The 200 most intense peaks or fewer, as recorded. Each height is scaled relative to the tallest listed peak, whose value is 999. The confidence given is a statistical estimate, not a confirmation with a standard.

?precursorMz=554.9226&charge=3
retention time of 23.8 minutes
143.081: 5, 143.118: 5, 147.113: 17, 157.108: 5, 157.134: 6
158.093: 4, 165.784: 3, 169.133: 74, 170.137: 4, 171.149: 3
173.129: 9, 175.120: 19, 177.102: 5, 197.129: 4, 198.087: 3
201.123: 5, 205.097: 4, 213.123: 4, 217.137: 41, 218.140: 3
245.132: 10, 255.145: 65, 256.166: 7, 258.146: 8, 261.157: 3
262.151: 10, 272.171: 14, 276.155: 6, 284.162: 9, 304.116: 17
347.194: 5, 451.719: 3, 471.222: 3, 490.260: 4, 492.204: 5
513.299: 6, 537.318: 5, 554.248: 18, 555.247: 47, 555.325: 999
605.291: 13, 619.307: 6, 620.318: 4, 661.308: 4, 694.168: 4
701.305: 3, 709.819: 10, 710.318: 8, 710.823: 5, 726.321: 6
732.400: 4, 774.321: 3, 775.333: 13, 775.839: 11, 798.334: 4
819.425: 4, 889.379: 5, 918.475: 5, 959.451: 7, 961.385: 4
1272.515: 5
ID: LMENGRWDEANAEK
P(correct): 0.90
Formula: C69H107N21O25S
Mass error: -0.5 ppm
Bonds covered: 6 of 13
Protein: Oxysterol-binding protein (OSBP, E1BPW1)
Taxon: Bos taurus
Residues the ladder does not order: E3-D8, E9-N11
Labelled peaks: y1 (147.113), y2 (276.155), y3 (347.194), y6 (661.308), y12^2 (709.819), y13^2 (775.333), b2 (245.132), y2-H2O (258.146), y12-NH3^2 (701.305), a2 (217.137), a2 iso1 (218.140), y12^2 iso1 (710.318), y12^2 iso2 (710.823), y13^2 iso1 (775.839)

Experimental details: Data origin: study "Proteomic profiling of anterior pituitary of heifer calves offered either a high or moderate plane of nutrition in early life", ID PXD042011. Sample: Bos taurus. Digestion enzyme: trypsin. MS/MS on Q Exactive HF, fragmentation by HCD.